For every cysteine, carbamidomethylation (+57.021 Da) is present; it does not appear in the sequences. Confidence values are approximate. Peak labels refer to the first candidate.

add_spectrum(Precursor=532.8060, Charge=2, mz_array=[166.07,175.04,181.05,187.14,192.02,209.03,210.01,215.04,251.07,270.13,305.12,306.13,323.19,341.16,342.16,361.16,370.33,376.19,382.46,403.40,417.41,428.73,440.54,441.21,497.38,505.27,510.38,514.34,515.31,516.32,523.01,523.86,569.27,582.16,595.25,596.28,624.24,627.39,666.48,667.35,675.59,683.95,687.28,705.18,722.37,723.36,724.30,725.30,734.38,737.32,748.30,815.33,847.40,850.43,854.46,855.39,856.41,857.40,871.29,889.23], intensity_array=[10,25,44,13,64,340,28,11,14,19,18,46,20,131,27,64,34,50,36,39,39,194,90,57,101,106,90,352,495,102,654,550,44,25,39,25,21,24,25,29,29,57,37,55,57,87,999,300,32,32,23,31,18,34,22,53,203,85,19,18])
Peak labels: 441.21 is y3 +PYR(+6.02); 627.39 is y4 +W; 724.30 is y5 +P; 856.41 is y6 +K(+4.03); 428.73 is y6++; 497.38 is y7++ +H; 209.03 is b2 +AH; 341.16 is b3 +K(+4.03); 624.24 is b5 +PW; 323.19 is b3-H2O; 725.30 is y5 13C; 857.40 is y6 13C
Top candidate: AHK(+4.03)PWPYR(+6.02)
Certainty: almost certain, 99%
Modified residues: a SILAC label on K3 and a heavy SILAC label on R8; Calculated mass: 1063.5961 Da; Error: +1.3 ppm; Protein: Interferon-induced GTP-binding protein Mx2 (MX2, P20592); Residues: 4-11; Protein's organism: Homo sapiens; Neutral mass: 1063.597 Da

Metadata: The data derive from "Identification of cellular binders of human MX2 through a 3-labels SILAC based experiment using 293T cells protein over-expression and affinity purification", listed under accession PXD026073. Sample origin: Homo sapiens. The study searches for cellular proteins that bind the interferon-induced antiviral protein MX2 in human 293T cells. Tagged MX2, MX1, the MX2 R11-13A mutant, GFP or GFP fused to the MX2 amino-terminal domain, or empty vector were over-expressed in cells labelled by 3-plex SILAC, affinity purified, pooled and compared by binding protein ratios. Conditions of this sample: strain: 293T; material: cell lysate; extract: streptavidin affinity purification. Protein cleavage by trypsin. For these measurements the instrument was LTQ Orbitrap Velos. Fragment m/z values are accurate only to about 0.5.